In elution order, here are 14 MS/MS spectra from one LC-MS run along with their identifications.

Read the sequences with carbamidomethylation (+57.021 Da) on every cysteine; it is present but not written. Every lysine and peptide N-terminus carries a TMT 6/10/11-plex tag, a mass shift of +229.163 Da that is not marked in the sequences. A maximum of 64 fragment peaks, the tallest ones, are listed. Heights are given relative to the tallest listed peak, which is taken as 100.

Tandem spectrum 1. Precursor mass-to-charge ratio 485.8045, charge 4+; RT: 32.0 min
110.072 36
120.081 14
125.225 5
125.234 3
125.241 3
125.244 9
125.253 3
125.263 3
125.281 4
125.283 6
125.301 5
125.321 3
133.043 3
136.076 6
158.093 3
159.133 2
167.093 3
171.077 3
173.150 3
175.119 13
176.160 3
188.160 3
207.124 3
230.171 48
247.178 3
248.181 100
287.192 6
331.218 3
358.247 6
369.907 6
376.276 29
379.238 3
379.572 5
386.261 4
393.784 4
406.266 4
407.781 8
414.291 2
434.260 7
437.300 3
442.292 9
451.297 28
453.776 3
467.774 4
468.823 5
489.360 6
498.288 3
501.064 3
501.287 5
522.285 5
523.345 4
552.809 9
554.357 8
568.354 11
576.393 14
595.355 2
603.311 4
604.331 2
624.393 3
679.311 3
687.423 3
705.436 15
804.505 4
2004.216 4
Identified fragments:
m/z 376.276: y1
m/z 489.360: y2
m/z 576.393: y3
m/z 705.436: y4
m/z 804.505: y5
m/z 358.247: b2++
m/z 407.781: b3++
m/z 451.297: b4++
m/z 568.354: b6++
m/z 379.238: b6+++
m/z 687.423: y4-H2O
m/z 442.292: b4-H2O++
m/z 110.072: H immonium
m/z 230.171: whole tag
m/z 379.572: b6+++ M+1
Ranking: {"KQVSPHVESLK via the M+1 peak": 0.99}
Chemical formula: C79[13C]12H154N19[15N]3O23
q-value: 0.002

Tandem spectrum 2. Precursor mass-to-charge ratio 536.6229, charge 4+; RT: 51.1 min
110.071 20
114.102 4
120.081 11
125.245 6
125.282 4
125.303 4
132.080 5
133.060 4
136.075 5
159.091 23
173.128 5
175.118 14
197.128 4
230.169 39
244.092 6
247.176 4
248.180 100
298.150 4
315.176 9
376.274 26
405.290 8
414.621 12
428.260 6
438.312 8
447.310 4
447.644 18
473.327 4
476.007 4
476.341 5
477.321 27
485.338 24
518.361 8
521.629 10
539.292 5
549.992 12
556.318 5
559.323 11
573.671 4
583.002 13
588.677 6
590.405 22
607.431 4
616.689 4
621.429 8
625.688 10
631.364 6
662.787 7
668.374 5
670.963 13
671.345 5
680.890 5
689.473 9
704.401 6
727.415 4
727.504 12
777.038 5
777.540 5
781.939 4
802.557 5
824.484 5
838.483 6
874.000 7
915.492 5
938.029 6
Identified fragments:
m/z 376.274: y1
m/z 477.321: y2
m/z 590.405: y3
m/z 689.473: y4
m/z 802.557: y5
m/z 621.429: b5++
m/z 414.621: b5+++
m/z 670.963: b6++
m/z 447.644: b6+++
m/z 727.504: b7++
m/z 485.338: b7+++
m/z 777.038: b8++
m/z 518.361: b8+++
m/z 230.169: whole tag
m/z 777.540: b8++ M+1
Ranking: {"TKKPVVLVLTK via the M+1 peak": 0.99}
Chemical formula: C90[13C]16H188N18[15N]4O22
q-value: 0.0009

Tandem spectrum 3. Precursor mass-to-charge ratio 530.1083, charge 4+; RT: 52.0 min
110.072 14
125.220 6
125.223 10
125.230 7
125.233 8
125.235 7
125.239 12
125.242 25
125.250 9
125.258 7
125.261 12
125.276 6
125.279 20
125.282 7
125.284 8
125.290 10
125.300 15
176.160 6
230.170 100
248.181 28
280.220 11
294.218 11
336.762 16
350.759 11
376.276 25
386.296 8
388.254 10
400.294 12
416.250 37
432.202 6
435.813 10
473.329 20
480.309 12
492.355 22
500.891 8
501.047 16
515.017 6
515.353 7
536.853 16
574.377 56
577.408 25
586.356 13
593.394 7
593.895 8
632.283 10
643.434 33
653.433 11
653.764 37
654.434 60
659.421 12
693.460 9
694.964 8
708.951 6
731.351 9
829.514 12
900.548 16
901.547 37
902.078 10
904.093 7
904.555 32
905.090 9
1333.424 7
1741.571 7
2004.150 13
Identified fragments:
m/z 376.276: y1
m/z 574.377: y3
m/z 659.421: y7++
m/z 708.951: y8++
m/z 294.218: b1++
m/z 350.759: b2++
m/z 400.294: b3++
m/z 480.309: b4++
m/z 536.853: b5++
m/z 593.394: b6++
m/z 515.017: b7+++
m/z 230.170: whole tag
m/z 515.353: b7+++ M+1
m/z 593.895: b6++ M+1
Ranking: {"KIVCLLKPTK via the M+1 peak": 0.99}
Chemical formula: C87[13C]16H182N18[15N]4O21S
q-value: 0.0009

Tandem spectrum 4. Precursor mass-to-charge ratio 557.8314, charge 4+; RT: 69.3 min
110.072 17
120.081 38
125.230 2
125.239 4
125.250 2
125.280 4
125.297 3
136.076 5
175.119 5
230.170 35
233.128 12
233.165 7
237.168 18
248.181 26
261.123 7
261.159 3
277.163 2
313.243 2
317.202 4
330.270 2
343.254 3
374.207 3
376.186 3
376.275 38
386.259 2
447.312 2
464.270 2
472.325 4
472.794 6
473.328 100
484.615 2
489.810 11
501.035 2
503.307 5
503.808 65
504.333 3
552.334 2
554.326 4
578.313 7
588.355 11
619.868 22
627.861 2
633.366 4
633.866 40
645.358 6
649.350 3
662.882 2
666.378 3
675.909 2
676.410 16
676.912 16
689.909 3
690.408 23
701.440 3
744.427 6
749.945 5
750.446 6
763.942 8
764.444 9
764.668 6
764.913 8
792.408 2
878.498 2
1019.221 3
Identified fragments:
m/z 376.275: y1
m/z 473.328: y2
m/z 237.168: y2++
m/z 588.355: y3
m/z 701.440: y4
m/z 317.202: b1
m/z 464.270: b2
m/z 578.313: b4
m/z 649.350: b5
m/z 503.808: b6++
m/z 552.334: b7++
m/z 633.866: b8++
m/z 690.408: b9++
m/z 763.942: b10++
m/z 233.128: internal PY-CO
m/z 233.165: internal IF-CO
m/z 261.123: internal PY
m/z 261.159: internal IF
m/z 374.207: internal PYI
m/z 376.186: internal FID
m/z 120.081: F immonium
m/z 136.076: Y immonium
m/z 230.170: whole tag
m/z 764.444: b10++ M+1
Ranking: {"SFGGAKPYIFIDPK via the M+1 peak": 0.99}
Chemical formula: C99[13C]12H170N19[15N]3O25
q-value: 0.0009

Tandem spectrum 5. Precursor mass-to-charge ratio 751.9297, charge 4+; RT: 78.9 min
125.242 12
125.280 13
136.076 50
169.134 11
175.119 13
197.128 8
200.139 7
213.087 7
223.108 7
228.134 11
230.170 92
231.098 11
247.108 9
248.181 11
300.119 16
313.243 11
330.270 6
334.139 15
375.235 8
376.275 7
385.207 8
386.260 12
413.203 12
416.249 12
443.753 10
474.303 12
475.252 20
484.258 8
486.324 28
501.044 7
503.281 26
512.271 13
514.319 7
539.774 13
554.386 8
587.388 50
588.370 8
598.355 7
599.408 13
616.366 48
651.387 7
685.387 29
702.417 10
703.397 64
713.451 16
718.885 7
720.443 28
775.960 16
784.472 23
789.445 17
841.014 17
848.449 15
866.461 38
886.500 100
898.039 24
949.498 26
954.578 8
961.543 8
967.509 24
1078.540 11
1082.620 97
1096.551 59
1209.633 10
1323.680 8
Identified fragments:
m/z 175.119: y1
m/z 375.235: y3
m/z 474.303: y4
m/z 587.388: y5
m/z 702.417: y6
m/z 789.445: y7
m/z 886.500: y8
m/z 443.753: y8++
m/z 1082.620: y10
m/z 720.443: y11++
m/z 784.472: y12++
m/z 841.014: y13++
m/z 898.039: y14++
m/z 954.578: y15++
m/z 416.249: b1
m/z 503.281: b2
m/z 616.366: b3
m/z 703.397: b4
m/z 866.461: b5
m/z 967.509: b6
m/z 1096.551: b7
m/z 1209.633: b8
m/z 1323.680: b9
m/z 961.543: b12++
m/z 775.960: y12-NH3++
m/z 598.355: b3-H2O
m/z 685.387: b4-H2O
m/z 848.449: b5-H2O
m/z 949.498: b6-H2O
m/z 1078.540: b7-H2O
m/z 588.370: a3
m/z 169.134: internal PV-CO
m/z 197.128: internal PV
m/z 200.139: internal LN-CO
m/z 213.087: internal TE-H2O
m/z 228.134: internal LN
m/z 231.098: internal TE
m/z 300.119: internal PSD
m/z 413.203: internal PSDI
m/z 486.324: internal QK
m/z 512.271: internal PSDIV
m/z 554.386: internal KPV
m/z 599.408: internal LQK
m/z 713.451: internal NLQK
m/z 136.076: Y immonium
m/z 230.170: whole tag
Ranking: {"WSISYTELNLQKPVPSDIVISR via the M+1 peak": 0.99}
Chemical formula: C132[13C]8H225N31[15N]2O39
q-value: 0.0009

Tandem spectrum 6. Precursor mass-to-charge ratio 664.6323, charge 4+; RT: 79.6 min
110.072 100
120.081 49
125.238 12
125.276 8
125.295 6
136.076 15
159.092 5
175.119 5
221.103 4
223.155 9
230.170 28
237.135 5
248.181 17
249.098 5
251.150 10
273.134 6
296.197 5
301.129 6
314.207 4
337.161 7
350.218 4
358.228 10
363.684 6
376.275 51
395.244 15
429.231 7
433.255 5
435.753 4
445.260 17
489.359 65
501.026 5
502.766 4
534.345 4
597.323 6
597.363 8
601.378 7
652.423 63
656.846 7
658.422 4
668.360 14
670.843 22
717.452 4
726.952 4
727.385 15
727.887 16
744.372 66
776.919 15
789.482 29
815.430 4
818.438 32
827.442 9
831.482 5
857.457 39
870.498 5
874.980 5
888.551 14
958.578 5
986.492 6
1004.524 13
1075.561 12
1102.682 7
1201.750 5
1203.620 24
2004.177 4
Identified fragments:
m/z 376.275: y1
m/z 489.359: y2
m/z 652.423: y3
m/z 789.482: y4
m/z 395.244: y4++
m/z 888.551: y5
m/z 1102.682: y7
m/z 1201.750: y8
m/z 601.378: y8++
m/z 358.228: b1
m/z 445.260: b2
m/z 744.372: b5
m/z 857.457: b6
m/z 1004.524: b7
m/z 1075.561: b8
m/z 1203.620: b9
m/z 670.843: b10++
m/z 727.385: b11++
m/z 776.919: b12++
m/z 827.442: b13++
m/z 818.438: b13-H2O++
m/z 874.980: b14-H2O++
m/z 223.155: internal HI-CO
m/z 237.135: internal VH
m/z 251.150: internal HI
m/z 273.134: internal HY-CO
m/z 296.197: internal IVT-H2O
m/z 301.129: internal HY
m/z 314.207: internal IVT
m/z 337.161: internal AQH
m/z 350.218: internal HIV
m/z 110.072: H immonium
m/z 120.081: F immonium
m/z 136.076: Y immonium
m/z 230.170: whole tag
m/z 727.887: b11++ M+1
Ranking: {"QSPSDLFAQHIVTIVHYIK via the M+1 peak": 0.99}
Chemical formula: C118[13C]8H198N28[15N]2O32
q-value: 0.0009

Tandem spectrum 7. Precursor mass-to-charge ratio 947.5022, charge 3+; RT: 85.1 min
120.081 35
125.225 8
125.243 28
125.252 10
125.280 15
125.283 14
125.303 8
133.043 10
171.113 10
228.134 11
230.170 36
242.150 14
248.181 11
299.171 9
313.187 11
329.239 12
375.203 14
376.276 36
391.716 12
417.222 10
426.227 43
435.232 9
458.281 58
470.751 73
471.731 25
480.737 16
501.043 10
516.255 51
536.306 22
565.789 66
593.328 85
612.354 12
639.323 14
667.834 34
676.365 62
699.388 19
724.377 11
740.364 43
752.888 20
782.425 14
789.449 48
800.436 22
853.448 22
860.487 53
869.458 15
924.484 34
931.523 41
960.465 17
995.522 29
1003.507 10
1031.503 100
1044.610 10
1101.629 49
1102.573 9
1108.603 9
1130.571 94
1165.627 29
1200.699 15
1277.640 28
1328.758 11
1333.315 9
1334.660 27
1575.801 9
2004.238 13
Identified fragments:
m/z 376.276: y1
m/z 536.306: y2
m/z 593.328: y3
m/z 740.364: y4
m/z 853.448: y5
m/z 924.484: y6
m/z 995.522: y7
m/z 1108.603: y8
m/z 1165.627: y9
m/z 329.239: b1
m/z 458.281: b2
m/z 612.354: b4
m/z 699.388: b5
m/z 800.436: b6
m/z 960.465: b7
m/z 1031.503: b8
m/z 1130.571: b9
m/z 1277.640: b10
m/z 1334.660: b11
m/z 1575.801: b14
m/z 676.365: y4-CH4SO
m/z 789.449: y5-CH4SO
m/z 860.487: y6-CH4SO
m/z 931.523: y7-CH4SO
m/z 1044.610: y8-CH4SO
m/z 1101.629: y9-CH4SO
m/z 1200.699: y10-CH4SO
m/z 1328.758: y12-CH4SO
m/z 782.425: b6-H2O
m/z 1003.507: a8
m/z 1102.573: a9
m/z 171.113: internal AV
m/z 228.134: internal GLG
m/z 242.150: internal LGA
m/z 299.171: internal GLGA
m/z 313.187: internal GLAA
m/z 375.203: internal AVFG
m/z 120.081: F immonium
m/z 133.043: C(cam) immonium
m/z 230.170: whole tag
Ranking: {"VEPGSTCAVFGLGAVGLAAIM[Oxidation]GCK via the M+1 peak": 0.99}
Chemical formula: C118[13C]8H209N29[15N]2O36S3
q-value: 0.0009

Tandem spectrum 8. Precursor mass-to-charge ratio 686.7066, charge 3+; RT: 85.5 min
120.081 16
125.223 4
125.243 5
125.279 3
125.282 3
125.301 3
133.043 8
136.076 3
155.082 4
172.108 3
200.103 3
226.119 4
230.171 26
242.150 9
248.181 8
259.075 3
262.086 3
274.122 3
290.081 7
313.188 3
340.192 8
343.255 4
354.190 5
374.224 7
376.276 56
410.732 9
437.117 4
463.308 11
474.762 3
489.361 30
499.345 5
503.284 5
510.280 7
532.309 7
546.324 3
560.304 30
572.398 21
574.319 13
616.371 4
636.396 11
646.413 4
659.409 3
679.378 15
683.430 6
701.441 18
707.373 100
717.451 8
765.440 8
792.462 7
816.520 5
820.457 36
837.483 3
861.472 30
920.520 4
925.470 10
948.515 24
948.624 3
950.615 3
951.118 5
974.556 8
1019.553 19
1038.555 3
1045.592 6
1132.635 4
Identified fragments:
m/z 376.276: y1
m/z 489.361: y2
m/z 636.396: y3
m/z 765.440: y4
m/z 925.470: y5
m/z 1038.555: y6
m/z 374.224: b2
m/z 560.304: b3
m/z 707.373: b4
m/z 820.457: b5
m/z 948.515: b6
m/z 1019.553: b7
m/z 1132.635: b8
m/z 572.398: y3-CH4SO
m/z 701.441: y4-CH4SO
m/z 861.472: y5-CH4SO
m/z 974.556: y6-CH4SO
m/z 1045.592: y7-CH4SO
m/z 532.309: a3
m/z 679.378: a4
m/z 792.462: a5
m/z 920.520: a6
m/z 172.108: internal QA-CO
m/z 200.103: internal QA
m/z 242.150: internal IQ
m/z 262.086: internal CE-CO
m/z 274.122: internal LC
m/z 290.081: internal CE
m/z 313.188: internal IQA
m/z 437.117: internal CEM[Oxidation]
m/z 120.081: F immonium
m/z 133.043: C(cam) immonium
m/z 230.171: whole tag
Ranking: {"GSWFIQALCEM[Oxidation]LK via the M+1 peak": 0.99}
Chemical formula: C88[13C]8H151N19[15N]2O24S2
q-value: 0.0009

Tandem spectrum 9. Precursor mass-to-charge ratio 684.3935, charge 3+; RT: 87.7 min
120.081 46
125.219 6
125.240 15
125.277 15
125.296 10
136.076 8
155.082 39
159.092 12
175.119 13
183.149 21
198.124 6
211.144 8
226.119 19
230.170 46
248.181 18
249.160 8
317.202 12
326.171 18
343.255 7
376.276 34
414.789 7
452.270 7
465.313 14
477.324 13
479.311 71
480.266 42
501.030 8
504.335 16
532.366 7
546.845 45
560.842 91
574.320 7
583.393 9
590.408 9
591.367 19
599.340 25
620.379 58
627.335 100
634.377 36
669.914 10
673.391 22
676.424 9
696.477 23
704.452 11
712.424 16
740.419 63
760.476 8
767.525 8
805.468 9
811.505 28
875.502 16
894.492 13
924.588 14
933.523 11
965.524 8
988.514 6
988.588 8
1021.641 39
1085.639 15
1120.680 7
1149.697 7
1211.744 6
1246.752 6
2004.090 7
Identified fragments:
m/z 175.119: y1
m/z 760.476: y6
m/z 875.502: y7
m/z 988.588: y8
m/z 1085.639: y9
m/z 712.424: y13++
m/z 317.202: b1
m/z 480.266: b2
m/z 627.335: b3
m/z 740.419: b4
m/z 894.492: b6
m/z 965.524: b7
m/z 583.393: y5-CH4SO
m/z 696.477: y6-CH4SO
m/z 811.505: y7-CH4SO
m/z 924.588: y8-CH4SO
m/z 1021.641: y9-CH4SO
m/z 1149.697: y11-CH4SO
m/z 1246.752: y12-CH4SO
m/z 452.270: a2
m/z 599.340: a3
m/z 226.119: internal PGA
m/z 326.171: internal PLD
m/z 120.081: F immonium
m/z 136.076: Y immonium
m/z 230.170: whole tag
Ranking: {"SYFIPGAPLDIM[Oxidation]VLLR via the M+1 peak": 0.99}
Chemical formula: C94[13C]4H157N20[15N]O24S
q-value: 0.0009

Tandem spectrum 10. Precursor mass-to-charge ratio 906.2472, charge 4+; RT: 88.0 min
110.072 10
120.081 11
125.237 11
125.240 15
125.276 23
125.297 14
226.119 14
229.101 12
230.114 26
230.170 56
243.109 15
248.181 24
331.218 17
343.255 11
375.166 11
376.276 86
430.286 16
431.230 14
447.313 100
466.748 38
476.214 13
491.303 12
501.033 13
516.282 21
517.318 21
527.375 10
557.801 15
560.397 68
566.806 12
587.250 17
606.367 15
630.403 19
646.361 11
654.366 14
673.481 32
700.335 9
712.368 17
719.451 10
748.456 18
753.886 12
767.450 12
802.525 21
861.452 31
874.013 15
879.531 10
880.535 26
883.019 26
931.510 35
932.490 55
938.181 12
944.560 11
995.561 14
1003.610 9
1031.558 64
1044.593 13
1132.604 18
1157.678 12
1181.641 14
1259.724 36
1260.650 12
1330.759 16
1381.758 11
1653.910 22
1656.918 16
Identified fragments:
m/z 376.276: y1
m/z 447.313: y2
m/z 560.397: y3
m/z 673.481: y4
m/z 802.525: y5
m/z 1259.724: y9
m/z 1330.759: y10
m/z 343.255: b1
m/z 430.286: b2
m/z 646.361: b4
m/z 861.452: b6
m/z 932.490: b7
m/z 1031.558: b8
m/z 1132.604: b9
m/z 1653.910: y13-H2O
m/z 229.101: internal PM
m/z 230.114: internal TQ
m/z 243.109: internal QN
m/z 587.250: internal PMTQE
m/z 700.335: internal PMTQEL
m/z 230.170: whole tag
Ranking: {"ISESSQAVTQYTLALQNQVAPMTQELLAK via the M+1 peak": 0.95}
Chemical formula: C153[13C]8H268N38[15N]2O51S
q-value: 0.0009

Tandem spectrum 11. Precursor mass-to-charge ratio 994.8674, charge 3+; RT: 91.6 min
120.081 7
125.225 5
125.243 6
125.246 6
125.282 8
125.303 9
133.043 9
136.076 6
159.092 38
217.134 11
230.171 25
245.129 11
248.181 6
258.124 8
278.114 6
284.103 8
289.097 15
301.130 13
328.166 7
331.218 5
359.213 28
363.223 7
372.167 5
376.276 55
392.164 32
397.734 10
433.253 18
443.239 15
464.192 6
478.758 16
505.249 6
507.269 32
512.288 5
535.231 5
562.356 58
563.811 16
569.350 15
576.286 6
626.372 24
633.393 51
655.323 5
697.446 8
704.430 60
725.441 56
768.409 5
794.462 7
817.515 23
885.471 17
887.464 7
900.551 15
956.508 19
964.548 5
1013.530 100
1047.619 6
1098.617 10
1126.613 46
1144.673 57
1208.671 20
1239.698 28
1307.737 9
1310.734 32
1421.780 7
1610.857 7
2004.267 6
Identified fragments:
m/z 376.276: y1
m/z 562.356: y2
m/z 633.393: y3
m/z 704.430: y4
m/z 817.515: y5
m/z 964.548: y6
m/z 1208.671: y8
m/z 359.213: b1
m/z 569.350: b3
m/z 626.372: b4
m/z 725.441: b5
m/z 885.471: b6
m/z 956.508: b7
m/z 1013.530: b8
m/z 1126.613: b9
m/z 1239.698: b10
m/z 1310.734: b11
m/z 1610.857: b13
m/z 900.551: y6-CH4SO
m/z 1047.619: y7-CH4SO
m/z 1144.673: y8-CH4SO
m/z 1307.737: y9-CH4SO
m/z 1421.780: y10-CH4SO
m/z 331.218: a1
m/z 697.446: a5
m/z 1098.617: a9
m/z 217.134: internal PF-CO
m/z 245.129: internal PF
m/z 258.124: internal AW
m/z 278.114: internal NY
m/z 289.097: internal CAG
m/z 301.130: internal WN
m/z 372.167: internal AWN
m/z 392.164: internal PFM[Oxidation]
m/z 464.192: internal WNY
m/z 505.249: internal PFM[Oxidation]I
m/z 535.231: internal AWNY
m/z 576.286: internal PFM[Oxidation]IA
m/z 120.081: F immonium
m/z 133.043: C(cam) immonium
m/z 136.076: Y immonium
m/z 159.092: W immonium
m/z 230.171: whole tag
Ranking: {"EPLGVCAGILAWNYPFM[Oxidation]IAAWK via the M+1 peak": 0.99}
Chemical formula: C136[13C]8H215N29[15N]2O33S2
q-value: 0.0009

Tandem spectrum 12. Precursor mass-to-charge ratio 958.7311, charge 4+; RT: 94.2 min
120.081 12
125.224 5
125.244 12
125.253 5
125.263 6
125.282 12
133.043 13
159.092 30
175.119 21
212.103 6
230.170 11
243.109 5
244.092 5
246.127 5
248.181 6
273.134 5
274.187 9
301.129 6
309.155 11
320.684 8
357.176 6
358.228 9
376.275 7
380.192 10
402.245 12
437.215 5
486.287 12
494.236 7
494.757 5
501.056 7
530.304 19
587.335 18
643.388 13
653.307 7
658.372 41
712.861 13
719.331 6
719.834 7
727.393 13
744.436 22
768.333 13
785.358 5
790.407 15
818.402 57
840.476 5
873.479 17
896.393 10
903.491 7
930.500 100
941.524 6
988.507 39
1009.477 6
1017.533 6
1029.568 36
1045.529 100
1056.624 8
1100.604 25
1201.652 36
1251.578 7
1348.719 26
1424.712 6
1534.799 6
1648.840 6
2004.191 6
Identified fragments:
m/z 175.119: y1
m/z 274.187: y2
m/z 402.245: y3
m/z 530.304: y4
m/z 643.388: y5
m/z 744.436: y6
m/z 873.479: y7
m/z 930.500: y8
m/z 1029.568: y9
m/z 1100.604: y10
m/z 1201.652: y11
m/z 1348.719: y12
m/z 1534.799: y13
m/z 1648.840: y14
m/z 358.228: b1
m/z 486.287: b2
m/z 587.335: b3
m/z 658.372: b4
m/z 818.402: b5
m/z 988.507: b7
m/z 1045.529: b8
m/z 1424.712: b12
m/z 790.407: a5
m/z 1017.533: a8
m/z 212.103: internal PN
m/z 243.109: internal QN
m/z 244.092: internal DQ
m/z 273.134: internal NW-CO
m/z 301.129: internal NW
m/z 309.155: internal PPN
m/z 357.176: internal LDQ
m/z 380.192: internal PPNA
m/z 653.307: internal PPNACL
m/z 120.081: F immonium
m/z 133.043: C(cam) immonium
m/z 159.092: W immonium
m/z 230.170: whole tag
Ranking: {"QQTACIGGPPNACLDQLQNWFTAVGETLQQVR via the M+2 peak": 0.98}
Chemical formula: C162[13C]4H262N47[15N]O52S2
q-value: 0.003

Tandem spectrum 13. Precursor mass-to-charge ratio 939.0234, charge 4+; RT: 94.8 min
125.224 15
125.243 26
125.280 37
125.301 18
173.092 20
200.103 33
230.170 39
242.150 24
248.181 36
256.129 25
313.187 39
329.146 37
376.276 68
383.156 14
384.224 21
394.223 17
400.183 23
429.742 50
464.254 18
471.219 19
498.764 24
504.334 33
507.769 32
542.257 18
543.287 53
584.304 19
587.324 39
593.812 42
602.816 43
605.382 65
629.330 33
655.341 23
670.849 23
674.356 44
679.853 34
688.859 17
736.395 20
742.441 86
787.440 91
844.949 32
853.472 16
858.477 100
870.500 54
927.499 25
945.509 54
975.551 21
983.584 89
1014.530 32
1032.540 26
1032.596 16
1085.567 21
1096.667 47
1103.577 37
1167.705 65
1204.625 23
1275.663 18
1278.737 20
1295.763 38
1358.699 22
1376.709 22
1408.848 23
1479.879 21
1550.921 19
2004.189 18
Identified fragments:
m/z 376.276: y1
m/z 504.334: y2
m/z 605.382: y3
m/z 742.441: y4
m/z 870.500: y5
m/z 983.584: y6
m/z 1096.667: y7
m/z 1167.705: y8
m/z 1295.763: y9
m/z 1408.848: y10
m/z 1479.879: y11
m/z 1550.921: y12
m/z 975.551: y16++
m/z 587.324: b3
m/z 674.356: b4
m/z 787.440: b5
m/z 858.477: b6
m/z 945.509: b7
m/z 1032.540: b8
m/z 1103.577: b9
m/z 1204.625: b10
m/z 1275.663: b11
m/z 1376.709: b12
m/z 853.472: y5-NH3
m/z 1278.737: y9-NH3
m/z 927.499: b7-H2O
m/z 1014.530: b8-H2O
m/z 1085.567: b9-H2O
m/z 1358.699: b12-H2O
m/z 173.092: internal AT
m/z 200.103: internal QA
m/z 242.150: internal LQ
m/z 313.187: internal LQA
m/z 329.146: internal AQE
m/z 384.224: internal QAIA
m/z 400.183: internal AAQE
m/z 230.170: whole tag
Ranking: {"LEDSLASSATATLQAIAAQEAALQAILQHTQK via the M+2 peak": 0.99}
Chemical formula: C157[13C]8H278N42[15N]2O54
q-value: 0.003

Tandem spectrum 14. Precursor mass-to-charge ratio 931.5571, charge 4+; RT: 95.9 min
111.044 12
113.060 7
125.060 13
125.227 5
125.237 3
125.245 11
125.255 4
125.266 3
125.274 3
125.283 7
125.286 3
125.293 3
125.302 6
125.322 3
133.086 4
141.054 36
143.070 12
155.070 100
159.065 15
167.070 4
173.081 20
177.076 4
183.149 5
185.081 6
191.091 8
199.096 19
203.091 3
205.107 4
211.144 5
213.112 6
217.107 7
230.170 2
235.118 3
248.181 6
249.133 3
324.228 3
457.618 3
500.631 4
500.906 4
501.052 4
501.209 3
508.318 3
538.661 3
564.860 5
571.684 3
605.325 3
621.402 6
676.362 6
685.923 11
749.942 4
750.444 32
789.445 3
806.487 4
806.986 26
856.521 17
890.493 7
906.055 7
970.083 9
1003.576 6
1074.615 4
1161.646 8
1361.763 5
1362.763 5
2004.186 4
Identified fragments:
m/z 605.325: y5
m/z 676.362: y6
m/z 789.445: y7
m/z 890.493: y8
m/z 1003.576: y9
m/z 1074.615: y10
m/z 1161.646: y11
m/z 1361.763: y13
m/z 508.318: b6++
m/z 564.860: b7++
m/z 621.402: b8++
m/z 685.923: b9++
m/z 750.444: b10++
m/z 806.986: b11++
m/z 856.521: b12++
m/z 906.055: b13++
m/z 970.083: b14++
m/z 324.228: internal PLL
m/z 230.170: whole tag
m/z 1362.763: y13 M+1
Ranking: {"KGGISNILEELVVQPLLVSISALTLATETVR via the M+1 peak": 0.99}
Chemical formula: C162[13C]8H295N39[15N]2O50
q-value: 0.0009

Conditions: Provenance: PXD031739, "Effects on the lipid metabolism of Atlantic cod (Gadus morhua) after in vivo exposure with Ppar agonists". The biological source of the sample is Gadus morhua. Juvenile male Atlantic cod were injected with the Ppar agonists WY-14,643 or GW501516 at low and high dose, or with solvent control. Liver proteomics with TMT 10-plex labelling was used to study effects on lipid metabolism. Experimental condition: material: liver. The proteins underwent trypsin digestion. Which instrument and fragmentation? Q Exactive and HCD.